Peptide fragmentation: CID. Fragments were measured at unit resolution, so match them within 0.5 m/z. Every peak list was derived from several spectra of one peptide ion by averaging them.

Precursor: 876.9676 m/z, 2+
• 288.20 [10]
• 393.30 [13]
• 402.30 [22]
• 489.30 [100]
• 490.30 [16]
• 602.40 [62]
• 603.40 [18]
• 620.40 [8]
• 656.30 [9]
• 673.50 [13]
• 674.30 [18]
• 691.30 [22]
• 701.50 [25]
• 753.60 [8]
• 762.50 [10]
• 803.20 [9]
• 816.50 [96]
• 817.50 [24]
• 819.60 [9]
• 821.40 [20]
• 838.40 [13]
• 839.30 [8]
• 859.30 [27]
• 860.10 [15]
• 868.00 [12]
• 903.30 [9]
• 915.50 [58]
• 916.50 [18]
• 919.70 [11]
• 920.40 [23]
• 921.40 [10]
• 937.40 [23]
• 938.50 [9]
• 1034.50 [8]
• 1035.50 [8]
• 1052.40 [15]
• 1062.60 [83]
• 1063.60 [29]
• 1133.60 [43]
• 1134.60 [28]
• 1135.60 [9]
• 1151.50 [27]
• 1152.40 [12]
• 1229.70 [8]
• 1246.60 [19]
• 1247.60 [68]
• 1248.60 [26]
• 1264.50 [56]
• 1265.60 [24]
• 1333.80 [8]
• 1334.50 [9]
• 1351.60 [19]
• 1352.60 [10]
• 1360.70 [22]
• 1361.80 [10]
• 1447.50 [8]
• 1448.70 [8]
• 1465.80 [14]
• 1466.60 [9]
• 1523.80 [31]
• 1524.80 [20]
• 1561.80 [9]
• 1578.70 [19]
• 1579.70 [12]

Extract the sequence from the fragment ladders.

The precursor's neutral mass is 1751.921 Da, given m/z 876.9676 and charge 2+.

With water plus a proton (19.018) as the starting point, the y ladder from the C-terminus reads:
y2 288.20: +269.18 = a gap that could be L/I + R
y3 402.30: +114.10 = N
y4 489.30: +87.00 = S
y5 602.40: +113.10 = L/I
y6 701.50: +99.10 = V
y7 816.50: +115.00 = D
y8 915.50: +99.00 = V
y9 1062.60: +147.10 = F
y10 1133.60: +71.00 = A
y11 1247.60: +114.00 = N
y12 1360.70: +113.10 = L/I
y13 1523.80: +163.10 = Y
Gap between the last y ion and the whole peptide (MH+): 229.13 = a gap that could be D + N, or K/Q + T

Start at 1.007 (a proton) and follow the b series from the N-terminus:
b? 620.40: +619.39 = an unassigned stretch
b? 691.30: +70.90 = A
b? 838.40: +147.10 = F
b? 937.40: +99.00 = V
b? 1052.40: +115.00 = D
b? 1151.50: +99.10 = V
b? 1264.50: +113.00 = L/I
b? 1351.60: +87.10 = S
b? 1465.80: +114.20 = N
b? 1578.70: +112.90 = L/I
Taking water and the last b ion from MH+ leaves 156.22 = R

Putting the steps together: <gap 229.13>YLNAFVDVLSNLR. This is not a full sequence. L is written for L/I.

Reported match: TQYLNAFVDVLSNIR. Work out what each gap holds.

229.13: TQ, 229.106 by calculation
The peptide's calculated mass is 1751.921 Da.

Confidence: very strong, 99%
Peak assignments:
288.20  y2 +IR
402.30  y3 +N
489.30  y4 +S
602.40  y5 +L
701.50  y6 +V
816.50  y7 +D
915.50  y8 +V
1062.60  y9 +F
1133.60  y10 +A
1247.60  y11 +N
1360.70  y12 +L
1523.80  y13 +Y
762.50  y13²⁺
620.40  b5
691.30  b6 +A
838.40  b7 +F
937.40  b8 +V
1052.40  b9 +D
1151.50  b10 +V
1264.50  b11 +L
1351.60  b12 +S
1465.80  b13 +N
1578.70  b14 +I
1229.70  y11-H2O
674.30  b6-NH3
821.40  b7-NH3
920.40  b8-NH3
1034.50  b9-H2O
1246.60  b11-H2O
1447.50  b13-H2O
1448.70  b13-NH3
1561.80  b14-NH3
868.00  precursor-H2O²⁺
490.30  y4 13C
603.40  y5 13C
817.50  y7 13C
839.30  b7 13C
916.50  y8 13C
921.40  b8-NH3 13C
938.50  b8 13C
1063.60  y9 13C
1134.60  y10 13C
1152.40  b10 13C
1248.60  y11 13C
1265.60  b11 13C
1352.60  b12 13C
1361.80  y12 13C
1524.80  y13 13C
1579.70  b14 13C